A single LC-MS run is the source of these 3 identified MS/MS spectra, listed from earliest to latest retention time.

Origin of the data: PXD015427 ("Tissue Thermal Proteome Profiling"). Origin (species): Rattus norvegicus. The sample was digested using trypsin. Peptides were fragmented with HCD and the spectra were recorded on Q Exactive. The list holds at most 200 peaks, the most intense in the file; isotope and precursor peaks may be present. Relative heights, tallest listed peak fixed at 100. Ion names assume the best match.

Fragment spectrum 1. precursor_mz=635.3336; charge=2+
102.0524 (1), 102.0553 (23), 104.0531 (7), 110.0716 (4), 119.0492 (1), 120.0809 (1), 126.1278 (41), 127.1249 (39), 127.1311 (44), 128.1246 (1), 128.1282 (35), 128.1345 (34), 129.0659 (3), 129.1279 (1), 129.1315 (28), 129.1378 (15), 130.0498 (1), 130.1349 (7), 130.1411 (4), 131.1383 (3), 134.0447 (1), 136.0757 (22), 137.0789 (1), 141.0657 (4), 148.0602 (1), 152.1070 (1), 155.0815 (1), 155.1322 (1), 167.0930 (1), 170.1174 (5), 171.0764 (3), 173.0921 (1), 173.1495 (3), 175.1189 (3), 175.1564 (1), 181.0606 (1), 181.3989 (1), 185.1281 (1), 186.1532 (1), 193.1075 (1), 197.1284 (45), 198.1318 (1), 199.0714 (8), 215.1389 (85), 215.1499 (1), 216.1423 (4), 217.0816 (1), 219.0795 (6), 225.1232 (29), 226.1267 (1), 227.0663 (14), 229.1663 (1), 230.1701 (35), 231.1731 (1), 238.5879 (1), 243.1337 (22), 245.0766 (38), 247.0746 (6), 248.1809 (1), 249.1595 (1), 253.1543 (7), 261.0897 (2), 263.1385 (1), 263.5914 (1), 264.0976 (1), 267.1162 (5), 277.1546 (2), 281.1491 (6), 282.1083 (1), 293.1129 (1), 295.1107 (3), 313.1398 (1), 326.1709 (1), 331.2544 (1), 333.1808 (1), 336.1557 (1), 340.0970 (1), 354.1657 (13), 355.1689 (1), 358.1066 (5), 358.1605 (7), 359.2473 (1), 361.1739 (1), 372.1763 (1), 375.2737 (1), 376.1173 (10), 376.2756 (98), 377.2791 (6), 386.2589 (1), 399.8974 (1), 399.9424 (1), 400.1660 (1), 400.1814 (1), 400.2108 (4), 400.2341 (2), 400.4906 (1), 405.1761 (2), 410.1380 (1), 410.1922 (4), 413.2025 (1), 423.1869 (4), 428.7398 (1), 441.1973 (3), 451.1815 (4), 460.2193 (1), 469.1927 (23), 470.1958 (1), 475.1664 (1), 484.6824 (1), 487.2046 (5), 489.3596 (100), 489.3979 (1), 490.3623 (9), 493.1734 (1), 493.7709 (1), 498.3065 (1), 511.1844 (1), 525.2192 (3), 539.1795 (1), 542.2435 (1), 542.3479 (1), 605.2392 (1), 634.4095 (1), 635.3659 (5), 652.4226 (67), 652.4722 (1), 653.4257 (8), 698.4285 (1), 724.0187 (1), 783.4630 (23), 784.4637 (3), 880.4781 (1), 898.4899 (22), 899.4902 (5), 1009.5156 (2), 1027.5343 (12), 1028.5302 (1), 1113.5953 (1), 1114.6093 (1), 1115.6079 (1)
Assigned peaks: 102.06 a1, 104.05 immonium M, 126.13 tag reporter, 127.12 tag reporter, 127.13 tag reporter, 128.12 tag reporter, 128.13 tag reporter, 128.13 tag reporter, 129.13 tag reporter, 129.13 tag reporter, 129.14 tag reporter, 130.13 tag reporter, 130.14 tag reporter, 131.14 tag reporter, 136.08 immonium Y, 137.08 immonium Y iso1, 215.14 a2, 216.14 a2 iso1, 217.08 internal-ED-28, 219.08 internal-DM-28, 225.12 b2-18, 226.13 b2-18 iso1, 227.07 internal-ED-18, 230.17 intact tag, 231.17 intact tag iso1, 243.13 b2, 245.08 internal-ED, 247.07 internal-DM, 249.16 internal-YL-28, 267.12 internal-MY-28, 277.15 internal-YL, 295.11 internal-MY, 354.17 b3-18, 355.17 b3-18 iso1, 358.11 internal-EDM-18, 358.16 internal-LED, 359.25 y1-17, 372.18 b3, 376.12 internal-EDM, 376.28 y1, 377.28 y1 iso1, 410.14 internal-DMY, 469.19 b4-18, 470.20 b4-18 iso1, 487.20 b4, 489.36 y2, 490.36 y2 iso1, 539.18 internal-EDMY, 634.41 y3-18, 652.42 y3, 653.43 y3 iso1, 783.46 y4, 784.46 y4 iso1, 880.48 y5-18, 898.49 y5, 899.49 y5 iso1, 1009.52 y6-18, 1027.53 y6, 1028.53 y6 iso1
Likeliest peptide: ELEDMYLK[TMT6plex], 99%
Modified residues: a TMT 6/10/11-plex tag on K8
Calculated monoisotopic mass: 1268.6525 Da
Bond coverage: 6 of 7
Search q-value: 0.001
Order taken from the database: E1-L2

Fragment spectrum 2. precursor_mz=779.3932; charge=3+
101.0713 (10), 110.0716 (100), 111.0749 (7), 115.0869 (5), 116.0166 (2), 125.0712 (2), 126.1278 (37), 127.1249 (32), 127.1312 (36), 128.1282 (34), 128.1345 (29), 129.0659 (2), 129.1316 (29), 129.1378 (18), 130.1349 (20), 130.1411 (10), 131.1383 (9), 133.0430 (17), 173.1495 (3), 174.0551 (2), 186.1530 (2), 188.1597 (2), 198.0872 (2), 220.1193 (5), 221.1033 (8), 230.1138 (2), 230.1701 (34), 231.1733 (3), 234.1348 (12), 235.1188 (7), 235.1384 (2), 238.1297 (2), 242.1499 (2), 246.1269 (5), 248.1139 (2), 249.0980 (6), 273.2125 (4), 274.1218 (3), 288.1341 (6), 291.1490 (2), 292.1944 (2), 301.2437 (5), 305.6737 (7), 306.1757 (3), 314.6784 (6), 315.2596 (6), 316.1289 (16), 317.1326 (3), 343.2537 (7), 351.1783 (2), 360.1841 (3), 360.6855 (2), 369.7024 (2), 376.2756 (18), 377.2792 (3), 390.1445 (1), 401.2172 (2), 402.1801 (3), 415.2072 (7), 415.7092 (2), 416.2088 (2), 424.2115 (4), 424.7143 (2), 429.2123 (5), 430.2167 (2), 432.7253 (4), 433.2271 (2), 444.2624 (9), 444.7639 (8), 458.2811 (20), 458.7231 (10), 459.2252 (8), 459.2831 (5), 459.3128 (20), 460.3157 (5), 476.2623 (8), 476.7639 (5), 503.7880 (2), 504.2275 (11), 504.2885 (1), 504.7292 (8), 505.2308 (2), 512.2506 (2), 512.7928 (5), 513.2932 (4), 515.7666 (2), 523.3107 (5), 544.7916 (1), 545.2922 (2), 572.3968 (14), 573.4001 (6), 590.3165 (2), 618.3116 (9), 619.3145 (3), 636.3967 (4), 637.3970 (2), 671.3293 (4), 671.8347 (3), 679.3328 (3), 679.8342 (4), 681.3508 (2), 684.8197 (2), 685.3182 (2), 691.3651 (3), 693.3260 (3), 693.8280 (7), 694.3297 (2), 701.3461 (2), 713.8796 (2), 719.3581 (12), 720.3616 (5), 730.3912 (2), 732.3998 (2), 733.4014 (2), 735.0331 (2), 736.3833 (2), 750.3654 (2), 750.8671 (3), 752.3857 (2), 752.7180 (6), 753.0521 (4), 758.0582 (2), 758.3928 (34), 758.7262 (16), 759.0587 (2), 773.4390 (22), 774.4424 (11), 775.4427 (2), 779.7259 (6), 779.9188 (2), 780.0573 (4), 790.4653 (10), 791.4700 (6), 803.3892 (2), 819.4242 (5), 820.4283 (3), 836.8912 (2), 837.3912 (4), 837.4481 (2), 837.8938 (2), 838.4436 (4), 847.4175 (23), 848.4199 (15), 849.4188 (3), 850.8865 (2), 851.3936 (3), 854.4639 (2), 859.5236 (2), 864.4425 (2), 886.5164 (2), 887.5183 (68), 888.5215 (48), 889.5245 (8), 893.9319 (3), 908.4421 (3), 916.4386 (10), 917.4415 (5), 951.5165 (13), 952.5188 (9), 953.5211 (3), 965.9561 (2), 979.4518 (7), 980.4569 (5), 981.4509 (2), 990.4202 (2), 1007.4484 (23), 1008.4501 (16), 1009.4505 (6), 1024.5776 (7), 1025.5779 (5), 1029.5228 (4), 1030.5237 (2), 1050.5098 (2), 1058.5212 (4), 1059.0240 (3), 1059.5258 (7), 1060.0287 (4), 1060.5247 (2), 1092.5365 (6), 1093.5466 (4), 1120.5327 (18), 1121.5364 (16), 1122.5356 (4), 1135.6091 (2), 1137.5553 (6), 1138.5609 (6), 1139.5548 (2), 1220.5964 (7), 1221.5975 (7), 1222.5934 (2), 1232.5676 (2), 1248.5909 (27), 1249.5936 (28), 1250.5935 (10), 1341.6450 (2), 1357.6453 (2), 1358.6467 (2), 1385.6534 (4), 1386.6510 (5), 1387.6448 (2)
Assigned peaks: 101.07 immonium Q, 110.07 immonium H, 111.07 immonium H iso1, 126.13 tag reporter, 127.12 tag reporter, 127.13 tag reporter, 128.13 tag reporter, 128.13 tag reporter, 129.13 tag reporter, 129.14 tag reporter, 130.13 tag reporter, 130.14 tag reporter, 131.14 tag reporter, 133.04 immonium C(cam), 230.17 intact tag, 231.17 intact tag iso1, 315.26 a1, 343.25 b1, 376.28 y1, 377.28 y1 iso1, 390.14 internal-C[Carbamidomethyl]TQ, 402.18 internal-QC[Carbamidomethyl]L, 429.21 internal-PW[Dioxidation]L, 430.22 internal-PW[Dioxidation]L iso1, 444.26 y5-64(2+), 444.76 y5-64(2+) iso1, 458.28 b2, 459.28 b2 iso1, 459.31 y2-64, 460.32 y2-64 iso1, 476.26 y5(2+), 476.76 y5(2+) iso1, 512.79 y6-64(2+), 513.29 y6-64(2+) iso1, 523.31 y2, 544.79 y6(2+), 572.40 y3-64, 573.40 y3-64 iso1, 590.32 a3, 618.31 b3, 619.31 b3 iso1, 636.40 y3, 637.40 y3 iso1, 684.82 b9-17(2+), 685.32 b9-17(2+) iso1, 691.37 a4, 693.33 b9(2+), 701.35 b4-18, 719.36 b4, 720.36 b4 iso1, 758.06 precursor-64(3+), 790.47 y4-64, 791.47 y4-64 iso1, 819.42 a5, 820.43 a5 iso1, 847.42 b5, 848.42 b5 iso1, 849.42 b5 iso2, 850.89 b11(2+), 851.39 b11(2+) iso1, 854.46 y4, 887.52 y5-64, 888.52 y5-64 iso1, 889.52 y5-64 iso2, 951.52 y5, 952.52 y5 iso1, 953.52 y5 iso2, 979.45 a6, 980.46 a6 iso1, 990.42 b6-17, 1007.45 b6, 1008.45 b6 iso1, 1009.45 b6 iso2, 1024.58 y6-64, 1025.58 y6-64 iso1, 1092.54 a7, 1093.55 a7 iso1, 1120.53 b7, 1121.54 b7 iso1, 1122.54 b7 iso2, 1220.60 a8, 1221.60 a8 iso1, 1222.59 a8 iso2, 1248.59 b8, 1249.59 b8 iso1, 1250.59 b8 iso2, 1385.65 b9, 1386.65 b9 iso1, 1387.64 b9 iso2
Likeliest peptide: [TMT6plex]-LDC[Carbamidomethyl]TQC[Carbamidomethyl]LQHPW[Dioxidation]LM[Oxidation]K[TMT6plex], 90%
Modified residues: a TMT 6/10/11-plex tag on the N-terminus, carbamidomethylation on C3, carbamidomethylation on C6, dioxidation on W11, oxidation on M13 and a TMT 6/10/11-plex tag on K14
Calculated monoisotopic mass: 2335.1529 Da
Bond coverage: 13 of 13
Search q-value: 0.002
Order taken from the database: none

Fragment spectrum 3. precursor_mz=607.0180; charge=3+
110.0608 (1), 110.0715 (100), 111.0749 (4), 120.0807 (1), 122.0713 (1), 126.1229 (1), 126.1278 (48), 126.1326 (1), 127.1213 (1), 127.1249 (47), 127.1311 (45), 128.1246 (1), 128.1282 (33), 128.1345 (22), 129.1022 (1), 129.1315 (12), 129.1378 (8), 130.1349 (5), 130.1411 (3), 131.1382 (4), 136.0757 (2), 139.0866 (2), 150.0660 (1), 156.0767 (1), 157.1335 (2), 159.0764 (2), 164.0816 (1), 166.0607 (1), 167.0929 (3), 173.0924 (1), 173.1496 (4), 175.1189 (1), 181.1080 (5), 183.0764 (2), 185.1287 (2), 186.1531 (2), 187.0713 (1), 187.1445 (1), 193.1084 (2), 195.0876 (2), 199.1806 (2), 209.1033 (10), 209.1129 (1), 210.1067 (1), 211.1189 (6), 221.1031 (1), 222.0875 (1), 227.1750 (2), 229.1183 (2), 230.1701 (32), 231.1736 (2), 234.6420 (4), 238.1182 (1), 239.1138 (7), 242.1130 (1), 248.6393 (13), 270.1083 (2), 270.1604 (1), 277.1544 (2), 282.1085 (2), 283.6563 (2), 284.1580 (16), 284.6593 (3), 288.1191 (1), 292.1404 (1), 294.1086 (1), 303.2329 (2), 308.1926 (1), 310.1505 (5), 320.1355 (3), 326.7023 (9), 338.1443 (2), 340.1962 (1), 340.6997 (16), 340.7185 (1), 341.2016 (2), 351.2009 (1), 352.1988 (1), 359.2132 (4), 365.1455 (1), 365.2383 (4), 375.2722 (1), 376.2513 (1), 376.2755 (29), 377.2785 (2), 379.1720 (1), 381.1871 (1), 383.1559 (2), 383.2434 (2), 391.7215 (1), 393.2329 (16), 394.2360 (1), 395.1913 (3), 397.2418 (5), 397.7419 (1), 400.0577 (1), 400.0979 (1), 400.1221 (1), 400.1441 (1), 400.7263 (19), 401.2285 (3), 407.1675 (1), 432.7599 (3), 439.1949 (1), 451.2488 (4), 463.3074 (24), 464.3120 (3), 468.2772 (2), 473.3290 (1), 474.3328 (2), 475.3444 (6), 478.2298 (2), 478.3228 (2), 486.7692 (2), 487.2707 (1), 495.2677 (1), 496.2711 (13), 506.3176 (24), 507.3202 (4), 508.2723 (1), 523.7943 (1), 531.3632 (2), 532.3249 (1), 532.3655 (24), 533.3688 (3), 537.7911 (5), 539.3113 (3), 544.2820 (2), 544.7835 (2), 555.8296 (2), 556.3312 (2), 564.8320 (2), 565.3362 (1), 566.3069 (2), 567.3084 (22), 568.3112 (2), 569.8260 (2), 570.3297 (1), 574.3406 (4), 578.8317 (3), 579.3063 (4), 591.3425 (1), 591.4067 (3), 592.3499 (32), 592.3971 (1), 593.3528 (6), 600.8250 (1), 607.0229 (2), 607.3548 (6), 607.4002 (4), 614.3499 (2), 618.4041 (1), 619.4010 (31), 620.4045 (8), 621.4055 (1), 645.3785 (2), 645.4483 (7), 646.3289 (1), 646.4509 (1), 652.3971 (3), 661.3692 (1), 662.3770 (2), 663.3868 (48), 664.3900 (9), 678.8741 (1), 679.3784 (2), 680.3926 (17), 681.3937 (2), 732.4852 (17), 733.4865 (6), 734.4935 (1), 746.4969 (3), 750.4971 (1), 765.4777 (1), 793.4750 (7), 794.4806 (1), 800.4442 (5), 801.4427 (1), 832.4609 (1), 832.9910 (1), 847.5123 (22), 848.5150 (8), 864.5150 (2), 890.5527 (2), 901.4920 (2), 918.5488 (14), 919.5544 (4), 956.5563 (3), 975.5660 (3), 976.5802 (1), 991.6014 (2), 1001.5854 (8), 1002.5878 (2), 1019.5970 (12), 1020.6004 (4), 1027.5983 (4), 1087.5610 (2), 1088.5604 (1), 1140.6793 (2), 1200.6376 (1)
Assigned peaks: 110.07 immonium H, 111.07 immonium H iso1, 126.12 tag reporter, 126.13 tag reporter, 126.13 tag reporter, 127.12 tag reporter, 127.12 tag reporter, 127.13 tag reporter, 128.12 tag reporter, 128.13 tag reporter, 128.13 tag reporter, 129.13 tag reporter, 129.14 tag reporter, 130.13 tag reporter, 130.14 tag reporter, 131.14 tag reporter, 136.08 immonium Y, 159.08 internal-N[Deamidated]A-28, 173.09 internal-AT, 181.11 internal-HA-28, 187.07 internal-N[Deamidated]A, 199.18 internal-LI-28, 209.10 internal-HA, 210.11 internal-HA iso1, 211.12 internal-TH-28, 221.10 internal-TH-18, 227.18 internal-LI, 229.12 internal-LN[Deamidated], 230.17 intact tag, 231.17 intact tag iso1, 239.11 internal-TH, 270.11 internal-N[Deamidated]AT-18, 288.12 internal-N[Deamidated]AT, 292.14 internal-ATH-18, 310.15 internal-ATH, 320.14 internal-HAE-18, 338.14 internal-HAE, 365.24 a1, 376.28 y1, 377.28 y1 iso1, 381.19 internal-ATHA, 391.72 y5-18(2+), 393.23 b1, 394.24 b1 iso1, 400.73 y5(2+), 401.23 y5(2+) iso1, 439.19 internal-THAE, 451.25 y6(2+), 463.31 y2, 464.31 y2 iso1, 478.32 a2, 486.77 y7(2+), 487.27 y7(2+) iso1, 506.32 b2, 507.32 b2 iso1, 544.28 y8(2+), 544.78 y8(2+) iso1, 569.83 b8-18(2+), 570.33 b8-18(2+) iso1, 574.34 y3-18, 578.83 b8(2+), 591.41 a3, 592.35 y3, 593.35 y3 iso1, 600.83 y9(2+), 614.35 b9(2+), 619.40 b3, 620.40 b3 iso1, 621.41 b3 iso2, 645.38 y4-18, 663.39 y4, 664.39 y4 iso1, 678.87 b10(2+), 732.49 b4, 733.49 b4 iso1, 734.49 b4 iso2, 800.44 y5, 801.44 y5 iso1, 847.51 b5, 848.52 b5 iso1, 890.55 a6, 901.49 y6, 918.55 b6, 919.55 b6 iso1, 991.60 a7, 1001.59 b7-18, 1002.59 b7-18 iso1, 1019.60 b7, 1020.60 b7 iso1, 1087.56 y8, 1088.56 y8 iso1, 1200.64 y9
Likeliest peptide: [TMT6plex]-YLILN[Deamidated]ATHAESK[TMT6plex], 99%
Modified residues: a TMT 6/10/11-plex tag on the N-terminus, deamidation on N5 and a TMT 6/10/11-plex tag on K12
Calculated monoisotopic mass: 1818.0293 Da
Bond coverage: 11 of 11
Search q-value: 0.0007
Order taken from the database: none